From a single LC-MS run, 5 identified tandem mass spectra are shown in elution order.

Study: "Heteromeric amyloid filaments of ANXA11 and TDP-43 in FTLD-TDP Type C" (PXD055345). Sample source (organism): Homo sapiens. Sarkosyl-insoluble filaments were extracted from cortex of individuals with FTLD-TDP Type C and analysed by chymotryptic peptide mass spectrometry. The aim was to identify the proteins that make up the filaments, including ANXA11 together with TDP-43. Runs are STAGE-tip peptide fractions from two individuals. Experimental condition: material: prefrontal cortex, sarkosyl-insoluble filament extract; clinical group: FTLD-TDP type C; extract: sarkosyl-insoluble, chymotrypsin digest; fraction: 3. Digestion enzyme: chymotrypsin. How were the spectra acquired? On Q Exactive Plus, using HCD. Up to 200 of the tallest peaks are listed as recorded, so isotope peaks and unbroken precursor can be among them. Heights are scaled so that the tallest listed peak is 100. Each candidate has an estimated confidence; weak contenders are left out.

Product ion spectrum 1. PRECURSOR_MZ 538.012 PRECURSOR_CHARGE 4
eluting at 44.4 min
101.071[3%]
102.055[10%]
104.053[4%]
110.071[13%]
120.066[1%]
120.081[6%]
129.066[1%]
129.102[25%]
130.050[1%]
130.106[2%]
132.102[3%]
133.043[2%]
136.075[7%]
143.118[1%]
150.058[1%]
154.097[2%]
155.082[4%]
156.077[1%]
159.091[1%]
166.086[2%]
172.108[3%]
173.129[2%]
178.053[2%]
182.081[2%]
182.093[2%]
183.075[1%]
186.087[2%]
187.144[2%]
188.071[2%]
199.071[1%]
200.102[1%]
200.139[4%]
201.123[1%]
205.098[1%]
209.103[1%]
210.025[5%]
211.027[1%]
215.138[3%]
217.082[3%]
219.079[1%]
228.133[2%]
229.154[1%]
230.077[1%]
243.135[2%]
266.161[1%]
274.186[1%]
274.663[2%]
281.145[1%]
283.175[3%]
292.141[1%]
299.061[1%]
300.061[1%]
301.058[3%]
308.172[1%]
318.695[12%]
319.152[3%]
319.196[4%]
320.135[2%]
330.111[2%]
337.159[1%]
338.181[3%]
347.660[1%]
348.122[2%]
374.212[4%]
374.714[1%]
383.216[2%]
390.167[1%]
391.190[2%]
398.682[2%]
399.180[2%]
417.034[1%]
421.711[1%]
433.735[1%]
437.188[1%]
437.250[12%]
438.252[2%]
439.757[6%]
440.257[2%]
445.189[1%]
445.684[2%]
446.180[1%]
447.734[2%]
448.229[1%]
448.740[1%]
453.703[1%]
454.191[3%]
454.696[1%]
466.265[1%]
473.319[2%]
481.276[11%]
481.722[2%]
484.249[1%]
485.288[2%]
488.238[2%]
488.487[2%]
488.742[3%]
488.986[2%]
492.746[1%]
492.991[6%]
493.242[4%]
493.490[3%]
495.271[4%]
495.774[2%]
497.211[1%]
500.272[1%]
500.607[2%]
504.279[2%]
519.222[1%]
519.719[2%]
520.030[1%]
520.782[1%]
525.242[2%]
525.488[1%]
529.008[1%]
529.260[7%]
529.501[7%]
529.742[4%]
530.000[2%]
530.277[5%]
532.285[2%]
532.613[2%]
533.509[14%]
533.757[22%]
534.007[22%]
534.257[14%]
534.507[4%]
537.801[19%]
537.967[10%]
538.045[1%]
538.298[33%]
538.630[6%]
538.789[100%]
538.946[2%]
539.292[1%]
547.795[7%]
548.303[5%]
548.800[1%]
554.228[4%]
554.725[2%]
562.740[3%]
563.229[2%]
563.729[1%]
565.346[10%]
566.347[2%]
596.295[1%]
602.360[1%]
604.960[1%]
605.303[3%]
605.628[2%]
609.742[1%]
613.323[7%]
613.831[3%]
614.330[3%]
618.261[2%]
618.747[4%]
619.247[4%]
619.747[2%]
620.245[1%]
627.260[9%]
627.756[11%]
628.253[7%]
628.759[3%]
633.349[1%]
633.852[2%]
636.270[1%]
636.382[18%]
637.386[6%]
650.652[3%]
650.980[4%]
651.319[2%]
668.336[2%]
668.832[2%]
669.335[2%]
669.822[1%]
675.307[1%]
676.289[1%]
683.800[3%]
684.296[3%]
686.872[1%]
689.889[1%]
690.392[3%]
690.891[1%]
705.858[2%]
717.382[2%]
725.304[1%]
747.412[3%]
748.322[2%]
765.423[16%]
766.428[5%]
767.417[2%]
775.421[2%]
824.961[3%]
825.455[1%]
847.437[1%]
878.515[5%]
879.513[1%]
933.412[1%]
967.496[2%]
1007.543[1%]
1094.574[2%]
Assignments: 182.081 y1, 338.181 y2, 437.250 y3, 565.346 y4, 283.175 y4++, 636.382 y5, 318.695 y5++, 765.423 y6, 383.216 y6++, 878.515 y7, 439.757 y7++, 1007.543 y8, 504.279 y8++, 1094.574 y9, 547.795 y9++, 613.323 y10++, 705.858 y12++, 604.960 y15+++, 650.652 y16+++, 488.238 y16++++, 200.102 b2, 337.159 b3, 398.682 b7++, 636.270 b11++, 274.663 y4-NH3++, 747.412 y6-H2O, 374.212 y6-H2O++, 495.271 y8-H2O++, 668.336 y11-H2O++, 668.832 y11-NH3++, 182.093 b2-H2O, 183.075 b2-NH3, 319.152 b3-H2O, 320.135 b3-NH3, 448.229 b4-NH3, 281.145 b5-H2O++, 390.167 b7-NH3++, 453.703 b8-H2O++, 454.191 b8-NH3++, 519.222 b9-H2O++, 519.719 b9-NH3++, 562.740 b10-H2O++, 563.229 b10-NH3++, 627.260 b11-H2O++, 627.756 b11-NH3++, 683.800 b12-H2O++, 684.296 b12-NH3++, 748.322 b13-H2O++, 101.071 a1, 172.108 a2, 533.509 precursor-H2O++++, 533.757 precursor-NH3++++, 186.087 internal GQ, 199.071 internal SE-H2O, 200.139 internal AK, 209.103 internal AH, 215.138 internal EI-CO, 217.082 internal SE, 219.079 internal MS, 243.135 internal EI, 266.161 internal HK, 330.111 internal MSE-H2O, 348.122 internal MSE, 102.055 imm. E, 104.053 imm. M, 110.071 imm. H, 133.043 imm. C(cam), 136.075 imm. Y, 319.196 y5++ M+1, 374.714 y6-H2O++ M+1, 399.180 b7++ M+1, 438.252 y3 M+1, 440.257 y7++ M+1, 454.696 b8-NH3++ M+1, 488.487 y16++++ M+1, 488.742 y16++++ M+2, 495.774 y8-H2O++ M+1, 534.007 precursor-NH3++++ M+1, 534.257 precursor-NH3++++ M+2, 534.507 precursor-NH3++++ M+3, 563.729 b10-NH3++ M+1, 566.347 y4 M+1, 628.253 b11-NH3++ M+1, 628.759 b11-NH3++ M+2, 637.386 y5 M+1, 650.980 y16+++ M+1, 651.319 y16+++ M+2, 669.335 y11-NH3++ M+1, 766.428 y6 M+1, 879.513 y7 M+1
Proposed sequence: QAHKNC(cam)GQMSEIEAKVRY, 0.99
Modified residues: carbamidomethylation on C6 | Observed mass: 2148.019 Da

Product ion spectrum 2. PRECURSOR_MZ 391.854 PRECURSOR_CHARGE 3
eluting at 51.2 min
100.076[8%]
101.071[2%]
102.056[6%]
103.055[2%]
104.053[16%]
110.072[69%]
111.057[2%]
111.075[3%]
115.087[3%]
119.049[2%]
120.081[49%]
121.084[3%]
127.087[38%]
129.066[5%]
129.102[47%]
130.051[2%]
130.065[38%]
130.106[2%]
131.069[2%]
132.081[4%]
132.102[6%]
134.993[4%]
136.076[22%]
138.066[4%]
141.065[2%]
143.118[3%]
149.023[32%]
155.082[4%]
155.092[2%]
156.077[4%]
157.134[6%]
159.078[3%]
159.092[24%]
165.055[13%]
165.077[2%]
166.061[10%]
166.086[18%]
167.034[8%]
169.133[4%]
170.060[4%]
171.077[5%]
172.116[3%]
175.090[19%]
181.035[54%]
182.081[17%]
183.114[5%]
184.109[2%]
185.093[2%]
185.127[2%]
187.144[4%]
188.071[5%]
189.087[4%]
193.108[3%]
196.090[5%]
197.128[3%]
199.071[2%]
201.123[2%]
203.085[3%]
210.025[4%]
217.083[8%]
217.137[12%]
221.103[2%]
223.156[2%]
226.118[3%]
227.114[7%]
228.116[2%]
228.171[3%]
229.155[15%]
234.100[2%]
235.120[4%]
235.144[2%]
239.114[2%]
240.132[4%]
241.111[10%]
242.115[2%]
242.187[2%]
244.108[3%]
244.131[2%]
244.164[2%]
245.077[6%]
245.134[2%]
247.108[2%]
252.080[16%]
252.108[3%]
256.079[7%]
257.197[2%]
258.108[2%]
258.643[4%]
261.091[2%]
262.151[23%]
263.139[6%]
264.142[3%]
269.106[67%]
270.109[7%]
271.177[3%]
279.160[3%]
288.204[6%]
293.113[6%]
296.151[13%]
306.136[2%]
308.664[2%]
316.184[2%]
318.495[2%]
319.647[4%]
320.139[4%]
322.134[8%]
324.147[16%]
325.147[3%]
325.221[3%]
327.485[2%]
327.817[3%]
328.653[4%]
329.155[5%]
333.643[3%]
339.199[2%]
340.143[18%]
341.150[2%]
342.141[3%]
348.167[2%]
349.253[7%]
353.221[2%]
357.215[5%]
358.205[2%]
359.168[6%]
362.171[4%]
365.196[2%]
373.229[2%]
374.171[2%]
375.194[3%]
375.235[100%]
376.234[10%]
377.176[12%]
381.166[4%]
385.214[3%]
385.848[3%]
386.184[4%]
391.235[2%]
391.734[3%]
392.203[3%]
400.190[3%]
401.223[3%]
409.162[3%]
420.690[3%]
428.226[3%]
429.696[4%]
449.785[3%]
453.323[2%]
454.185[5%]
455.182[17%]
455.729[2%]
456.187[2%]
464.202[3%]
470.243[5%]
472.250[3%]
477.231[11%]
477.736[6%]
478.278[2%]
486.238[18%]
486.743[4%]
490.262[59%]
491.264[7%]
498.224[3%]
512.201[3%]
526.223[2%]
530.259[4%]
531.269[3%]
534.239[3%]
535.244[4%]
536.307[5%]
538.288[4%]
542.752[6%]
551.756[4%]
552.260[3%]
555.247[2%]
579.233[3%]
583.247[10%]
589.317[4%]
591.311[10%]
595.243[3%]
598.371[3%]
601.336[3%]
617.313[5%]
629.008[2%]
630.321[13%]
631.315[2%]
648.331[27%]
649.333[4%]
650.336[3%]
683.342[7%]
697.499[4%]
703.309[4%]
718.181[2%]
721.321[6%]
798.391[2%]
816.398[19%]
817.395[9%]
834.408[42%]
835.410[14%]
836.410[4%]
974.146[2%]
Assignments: 132.102 y1, 288.204 y2, 375.235 y3, 490.262 y4, 591.311 y5, 648.331 y6, 834.408 y7, 486.238 y8++, 551.756 y9++, 203.085 b2, 340.143 b3, 526.223 b4, 583.247 b5, 271.177 y2-NH3, 358.205 y3-NH3, 472.250 y4-H2O, 630.321 y6-H2O, 816.398 y7-H2O, 477.231 y8-H2O++, 542.752 y9-H2O++, 322.134 b3-H2O, 333.643 b6-H2O++, 175.090 a2, 555.247 a5, 385.848 precursor-H2O+++, 359.168 internal DSR, 381.166 internal HWG, 104.053 imm. M, 110.072 imm. H, 159.092 imm. W, 111.075 imm. H M+1, 341.150 b3 M+1, 386.184 precursor-H2O+++ M+1, 477.736 y8-H2O++ M+1, 486.743 y8++ M+1, 491.264 y4 M+1, 552.260 y9++ M+1, 649.333 y6 M+1, 650.336 y6 M+2, 817.395 y7-H2O M+1, 835.410 y7 M+1, 836.410 y7 M+2
Proposed sequence: AMHWGTDSRL, 0.99
Modified residues: none | Observed mass: 1172.540 Da

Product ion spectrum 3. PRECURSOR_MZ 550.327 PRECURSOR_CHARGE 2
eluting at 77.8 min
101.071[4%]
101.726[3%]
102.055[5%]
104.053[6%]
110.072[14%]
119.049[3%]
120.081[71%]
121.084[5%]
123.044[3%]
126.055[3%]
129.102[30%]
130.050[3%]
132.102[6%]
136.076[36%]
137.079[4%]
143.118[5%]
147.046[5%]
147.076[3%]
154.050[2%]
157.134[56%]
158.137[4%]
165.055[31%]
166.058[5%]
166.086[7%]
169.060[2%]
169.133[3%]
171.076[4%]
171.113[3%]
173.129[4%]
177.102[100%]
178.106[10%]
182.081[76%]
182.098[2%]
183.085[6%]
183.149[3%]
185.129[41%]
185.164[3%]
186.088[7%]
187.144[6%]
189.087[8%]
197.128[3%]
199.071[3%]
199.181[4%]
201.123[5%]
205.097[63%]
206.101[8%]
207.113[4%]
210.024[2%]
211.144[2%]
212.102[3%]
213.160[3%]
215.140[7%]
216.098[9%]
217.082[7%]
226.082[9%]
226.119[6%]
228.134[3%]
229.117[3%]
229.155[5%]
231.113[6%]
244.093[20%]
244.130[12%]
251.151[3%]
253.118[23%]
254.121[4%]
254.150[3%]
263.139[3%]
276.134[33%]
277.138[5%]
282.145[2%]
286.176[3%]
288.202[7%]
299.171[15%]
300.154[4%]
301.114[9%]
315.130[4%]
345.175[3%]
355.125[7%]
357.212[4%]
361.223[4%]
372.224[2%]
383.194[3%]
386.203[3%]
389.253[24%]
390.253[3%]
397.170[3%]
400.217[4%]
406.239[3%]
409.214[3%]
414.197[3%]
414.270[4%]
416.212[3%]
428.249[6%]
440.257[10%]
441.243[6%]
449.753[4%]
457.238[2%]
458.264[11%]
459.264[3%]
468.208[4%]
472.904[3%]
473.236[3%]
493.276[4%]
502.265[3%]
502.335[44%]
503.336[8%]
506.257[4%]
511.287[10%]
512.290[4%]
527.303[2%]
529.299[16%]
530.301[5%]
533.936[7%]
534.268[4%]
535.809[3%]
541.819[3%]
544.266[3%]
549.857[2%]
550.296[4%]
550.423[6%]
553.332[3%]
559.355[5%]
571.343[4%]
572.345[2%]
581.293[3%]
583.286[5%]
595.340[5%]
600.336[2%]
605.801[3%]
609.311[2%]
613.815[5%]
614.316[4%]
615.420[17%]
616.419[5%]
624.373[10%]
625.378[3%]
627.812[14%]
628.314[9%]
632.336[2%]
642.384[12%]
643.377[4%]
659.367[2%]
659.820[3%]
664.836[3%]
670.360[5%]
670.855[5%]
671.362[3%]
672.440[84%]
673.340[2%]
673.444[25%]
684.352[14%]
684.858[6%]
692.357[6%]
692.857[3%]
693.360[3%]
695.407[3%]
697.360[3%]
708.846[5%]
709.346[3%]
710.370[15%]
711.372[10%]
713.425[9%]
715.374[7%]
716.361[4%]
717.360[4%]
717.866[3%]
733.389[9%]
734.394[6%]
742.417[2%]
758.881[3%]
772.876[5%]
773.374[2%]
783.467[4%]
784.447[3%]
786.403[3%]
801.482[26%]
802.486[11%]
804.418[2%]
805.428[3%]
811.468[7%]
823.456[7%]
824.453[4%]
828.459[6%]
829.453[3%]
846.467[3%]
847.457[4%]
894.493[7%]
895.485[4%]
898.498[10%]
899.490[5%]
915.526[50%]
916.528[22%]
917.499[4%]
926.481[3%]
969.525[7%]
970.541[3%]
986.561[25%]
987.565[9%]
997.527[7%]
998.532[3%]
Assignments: 132.102 y1, 288.202 y2, 389.253 y3, 502.335 y4, 615.420 y5, 672.440 y6, 801.482 y7, 915.526 y8, 458.264 y8++, 986.561 y9, 185.129 b2, 299.171 b3, 372.224 y3-NH3, 783.467 y7-H2O, 898.498 y8-NH3, 449.753 y8-NH3++, 282.145 b3-NH3, 468.208 b5-NH3, 581.293 b6-NH3, 157.134 a2, 541.819 precursor-NH3++, 300.154 internal EGL, 301.114 internal NEG, 315.130 internal ANE, 414.197 internal NEGL, 102.055 imm. E, 158.137 a2 M+1, 390.253 y3 M+1, 503.336 y4 M+1, 616.419 y5 M+1, 673.444 y6 M+1, 802.486 y7 M+1, 916.528 y8 M+1, 987.565 y9 M+1
Proposed sequence: LANEGLITRL, 0.99
Modified residues: none | Observed mass: 1098.639 Da
Probable second peptide in the scan: GFAIDKTIAY (2+), giving 182.081 y1, 205.097 b2, 253.118 y2, 276.134 b3, 632.336 b6, 710.370 y6, 733.389 b7, 823.456 y7, 846.467 b8, 894.493 y8

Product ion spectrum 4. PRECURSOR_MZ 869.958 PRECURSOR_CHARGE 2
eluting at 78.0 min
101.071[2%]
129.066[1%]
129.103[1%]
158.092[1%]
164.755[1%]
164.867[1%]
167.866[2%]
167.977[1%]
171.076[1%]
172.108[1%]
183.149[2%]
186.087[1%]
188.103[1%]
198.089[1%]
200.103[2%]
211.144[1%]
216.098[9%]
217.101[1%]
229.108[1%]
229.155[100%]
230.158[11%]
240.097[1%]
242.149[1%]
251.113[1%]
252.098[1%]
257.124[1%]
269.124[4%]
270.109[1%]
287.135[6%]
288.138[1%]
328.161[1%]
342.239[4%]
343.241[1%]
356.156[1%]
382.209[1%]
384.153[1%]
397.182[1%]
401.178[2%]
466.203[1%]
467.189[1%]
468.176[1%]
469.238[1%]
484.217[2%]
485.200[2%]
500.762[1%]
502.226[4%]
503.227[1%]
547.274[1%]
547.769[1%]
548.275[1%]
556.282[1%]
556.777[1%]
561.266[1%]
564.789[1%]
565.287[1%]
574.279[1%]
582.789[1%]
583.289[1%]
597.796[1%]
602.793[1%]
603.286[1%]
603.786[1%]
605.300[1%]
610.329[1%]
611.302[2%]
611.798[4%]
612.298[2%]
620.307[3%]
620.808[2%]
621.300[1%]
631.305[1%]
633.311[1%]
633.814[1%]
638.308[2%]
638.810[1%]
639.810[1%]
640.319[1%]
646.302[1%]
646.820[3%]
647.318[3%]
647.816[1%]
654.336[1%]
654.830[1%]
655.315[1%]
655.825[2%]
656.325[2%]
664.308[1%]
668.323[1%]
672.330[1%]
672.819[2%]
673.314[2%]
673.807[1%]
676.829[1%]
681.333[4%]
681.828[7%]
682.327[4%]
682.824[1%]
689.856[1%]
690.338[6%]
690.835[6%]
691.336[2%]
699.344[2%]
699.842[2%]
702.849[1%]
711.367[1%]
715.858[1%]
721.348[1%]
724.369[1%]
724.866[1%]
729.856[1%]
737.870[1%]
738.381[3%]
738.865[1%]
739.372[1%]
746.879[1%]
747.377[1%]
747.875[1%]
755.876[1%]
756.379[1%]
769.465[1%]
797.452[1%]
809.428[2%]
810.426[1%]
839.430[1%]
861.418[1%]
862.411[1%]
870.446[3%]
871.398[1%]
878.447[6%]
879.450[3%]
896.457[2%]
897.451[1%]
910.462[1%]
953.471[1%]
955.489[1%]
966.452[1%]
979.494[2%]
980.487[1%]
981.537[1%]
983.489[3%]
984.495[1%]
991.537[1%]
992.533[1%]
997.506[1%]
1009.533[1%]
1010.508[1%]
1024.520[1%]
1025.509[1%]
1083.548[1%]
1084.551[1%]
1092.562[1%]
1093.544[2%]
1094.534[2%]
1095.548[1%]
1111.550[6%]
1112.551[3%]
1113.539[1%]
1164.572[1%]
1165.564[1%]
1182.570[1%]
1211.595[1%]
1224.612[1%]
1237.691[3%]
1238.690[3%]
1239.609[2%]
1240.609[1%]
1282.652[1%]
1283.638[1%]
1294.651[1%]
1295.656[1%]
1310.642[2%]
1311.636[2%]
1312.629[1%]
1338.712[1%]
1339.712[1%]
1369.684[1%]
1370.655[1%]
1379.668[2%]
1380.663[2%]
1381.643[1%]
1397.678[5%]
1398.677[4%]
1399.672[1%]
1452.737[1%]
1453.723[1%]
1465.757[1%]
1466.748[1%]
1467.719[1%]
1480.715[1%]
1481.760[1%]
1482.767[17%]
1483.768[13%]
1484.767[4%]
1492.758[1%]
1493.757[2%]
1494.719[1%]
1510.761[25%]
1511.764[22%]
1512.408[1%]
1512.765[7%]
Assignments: 229.155 y2, 342.239 y3, 1237.691 y11, 216.098 b2, 287.135 b3, 401.178 b4, 502.226 b5, 983.489 b9, 1111.550 b10, 556.282 b10++, 1239.609 b11, 620.307 b11++, 1310.642 b12, 655.825 b12++, 1397.678 b13, 699.344 b13++, 1510.761 b14, 211.144 y2-H2O, 198.089 b2-H2O, 269.124 b3-H2O, 270.109 b3-NH3, 384.153 b4-NH3, 484.217 b5-H2O, 485.200 b5-NH3, 1093.544 b10-H2O, 547.274 b10-H2O++, 547.769 b10-NH3++, 611.302 b11-H2O++, 611.798 b11-NH3++, 646.820 b12-H2O++, 647.318 b12-NH3++, 1379.668 b13-H2O, 690.338 b13-H2O++, 1492.758 b14-H2O, 746.879 b14-H2O++, 747.377 b14-NH3++, 188.103 a2, 1083.548 a10, 1282.652 a12, 1369.684 a13, 1482.767 a14, 158.092 internal NA-CO, 172.108 internal QA-CO, 186.087 internal NA, 200.103 internal QA, 242.149 internal LQ, 257.124 internal QQ, 328.161 internal QQA, 610.329 internal PDRLQ, 101.071 imm. Q, 217.101 b2 M+1, 230.158 y2 M+1, 288.138 b3 M+1, 343.241 y3 M+1, 503.227 b5 M+1, 548.275 b10-NH3++ M+1, 612.298 b11-NH3++ M+1, 620.808 b11++ M+1, 647.816 b12-NH3++ M+1, 656.325 b12++ M+1, 690.835 b13-H2O++ M+1, 691.336 b13-H2O++ M+2, 699.842 b13++ M+1, 747.875 b14-NH3++ M+1, 984.495 b9 M+1, 1084.551 a10 M+1, 1112.551 b10 M+1, 1238.690 y11 M+1, 1240.609 b11 M+1, 1311.636 b12 M+1, 1312.629 b12 M+2, 1380.663 b13-H2O M+1, 1398.677 b13 M+1, 1399.672 b13 M+2, 1483.768 a14 M+1, 1484.767 a14 M+2, 1493.757 b14-H2O M+1, 1511.764 b14 M+1, 1512.765 b14 M+2
Proposed sequence: TNANTPDRLQQASLPL, 0.99
Modified residues: none | Observed mass: 1737.901 Da

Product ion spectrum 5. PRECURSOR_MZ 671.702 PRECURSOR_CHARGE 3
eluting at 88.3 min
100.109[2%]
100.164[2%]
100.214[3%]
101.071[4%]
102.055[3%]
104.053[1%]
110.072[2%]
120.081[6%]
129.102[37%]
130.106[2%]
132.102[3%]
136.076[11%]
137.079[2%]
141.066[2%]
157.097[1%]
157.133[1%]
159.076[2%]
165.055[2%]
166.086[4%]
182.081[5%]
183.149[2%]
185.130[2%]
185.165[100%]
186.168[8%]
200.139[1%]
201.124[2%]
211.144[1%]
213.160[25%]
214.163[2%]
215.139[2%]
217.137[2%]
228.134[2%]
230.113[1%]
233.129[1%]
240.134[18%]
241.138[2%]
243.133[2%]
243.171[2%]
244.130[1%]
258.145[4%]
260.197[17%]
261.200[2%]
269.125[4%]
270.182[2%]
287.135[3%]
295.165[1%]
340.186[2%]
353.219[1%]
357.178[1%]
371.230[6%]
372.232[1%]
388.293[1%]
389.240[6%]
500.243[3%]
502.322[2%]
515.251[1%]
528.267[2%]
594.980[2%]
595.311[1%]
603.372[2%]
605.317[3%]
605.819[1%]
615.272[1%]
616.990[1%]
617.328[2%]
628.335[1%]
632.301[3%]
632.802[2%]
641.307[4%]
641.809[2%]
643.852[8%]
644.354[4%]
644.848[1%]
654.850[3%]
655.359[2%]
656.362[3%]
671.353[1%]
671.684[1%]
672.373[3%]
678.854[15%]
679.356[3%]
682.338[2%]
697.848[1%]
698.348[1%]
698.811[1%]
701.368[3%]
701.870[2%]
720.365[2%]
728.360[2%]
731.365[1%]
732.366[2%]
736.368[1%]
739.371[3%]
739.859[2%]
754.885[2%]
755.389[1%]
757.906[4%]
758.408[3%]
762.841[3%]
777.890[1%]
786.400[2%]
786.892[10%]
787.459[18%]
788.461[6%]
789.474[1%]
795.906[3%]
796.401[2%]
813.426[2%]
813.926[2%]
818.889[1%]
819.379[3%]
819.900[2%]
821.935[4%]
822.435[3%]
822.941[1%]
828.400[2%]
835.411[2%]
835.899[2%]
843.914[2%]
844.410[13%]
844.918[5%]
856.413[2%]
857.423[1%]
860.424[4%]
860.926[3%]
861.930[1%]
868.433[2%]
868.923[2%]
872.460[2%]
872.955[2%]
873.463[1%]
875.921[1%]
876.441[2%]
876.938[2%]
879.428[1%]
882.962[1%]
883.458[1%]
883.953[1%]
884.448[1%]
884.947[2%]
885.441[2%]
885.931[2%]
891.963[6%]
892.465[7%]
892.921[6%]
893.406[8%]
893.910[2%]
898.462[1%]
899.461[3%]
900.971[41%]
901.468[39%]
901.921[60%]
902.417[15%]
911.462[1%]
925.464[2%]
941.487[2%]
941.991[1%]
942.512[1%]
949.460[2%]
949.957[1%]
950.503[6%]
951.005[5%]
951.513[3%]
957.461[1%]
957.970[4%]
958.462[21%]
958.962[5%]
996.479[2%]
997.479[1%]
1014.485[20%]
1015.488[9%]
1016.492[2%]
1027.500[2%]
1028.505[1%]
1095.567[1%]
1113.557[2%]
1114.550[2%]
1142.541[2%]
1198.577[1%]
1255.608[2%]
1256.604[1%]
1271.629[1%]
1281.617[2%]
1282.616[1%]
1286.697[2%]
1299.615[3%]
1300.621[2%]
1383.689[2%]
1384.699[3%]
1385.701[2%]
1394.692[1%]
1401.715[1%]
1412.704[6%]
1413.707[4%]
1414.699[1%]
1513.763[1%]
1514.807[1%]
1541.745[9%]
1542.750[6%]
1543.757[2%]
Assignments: 132.102 y1, 260.197 y2, 389.240 y3, 502.322 y4, 603.372 y5, 787.459 y7, 1286.697 y11, 643.852 y11++, 1401.715 y12, 701.368 y12++, 1514.807 y13, 757.906 y13++, 821.935 y14++, 872.460 y15++, 900.971 y16++, 950.503 y17++, 213.160 b2, 270.182 b3, 371.230 b4, 243.171 y2-NH3, 1384.699 y12-NH3, 813.426 y14-NH3++, 891.963 y16-H2O++, 892.465 y16-NH3++, 353.219 b4-H2O, 185.165 a2, 129.102 internal VG-CO, 141.066 internal GT-H2O, 157.097 internal VG, 159.076 internal GT, 215.139 internal TI, 230.113 internal TQ, 240.134 internal EK-H2O, 243.133 internal IE, 258.145 internal EK, 269.125 internal GTQ-H2O, 287.135 internal GTQ, 357.178 internal QID, 500.243 internal DLRD, 528.267 internal PSTIE, 656.362 internal PSTIEK, 101.071 imm. Q, 102.055 imm. E, 130.106 internal VG-CO M+1, 186.168 a2 M+1, 214.163 b2 M+1, 241.138 internal EK-H2O M+1, 261.200 y2 M+1, 372.232 b4 M+1, 644.354 y11++ M+1, 701.870 y12++ M+1, 758.408 y13++ M+1, 788.461 y7 M+1, 813.926 y14-NH3++ M+1, 822.435 y14++ M+1, 822.941 y14++ M+2, 872.955 y15++ M+1, 873.463 y15++ M+2, 901.468 y16++ M+1, 951.005 y17++ M+1, 951.513 y17++ M+2, 1385.701 y12-NH3 M+1
Proposed sequence: LVGTQIDLRDDPSTIEKL, 0.99
Modified residues: none | Observed mass: 2012.084 Da